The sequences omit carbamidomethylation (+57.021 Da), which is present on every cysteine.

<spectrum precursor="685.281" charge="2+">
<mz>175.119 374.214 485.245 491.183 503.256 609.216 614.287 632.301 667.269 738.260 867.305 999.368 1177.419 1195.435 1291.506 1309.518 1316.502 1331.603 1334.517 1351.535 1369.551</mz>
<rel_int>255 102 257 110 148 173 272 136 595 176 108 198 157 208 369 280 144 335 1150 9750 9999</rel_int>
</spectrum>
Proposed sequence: QLEEAEEEAQR, carrying a calcium ion in place of two protons (+37.947 Da) at an undetermined site
Confidence: tentative, 40%
Also possible: none in contention
Measured neutral mass: 1368.547 Da
Assignments: y1 175.12 | y3 374.21 | y4-H2O 485.25 | y4 503.26 | b5 609.22 | y5-H2O 614.29 | y5 632.30 | b6 738.26 | b7 867.31 | b10-H2O 1177.42 | b10 1195.44 | precursor 1369.55

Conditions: The analysed material came from Homo sapiens. Sample details: strain: Jurkat T cells with Raji B cells; material: cell lysate; extract: Strep-Tactin affinity purification of PD-1 complexes. Proteins were subjected to digestion with trypsin. The instrument used was Orbitrap Fusion Lumos. These are deconvoluted peaks, so an ion of higher charge, the precursor included, can appear at its 1+ m/z.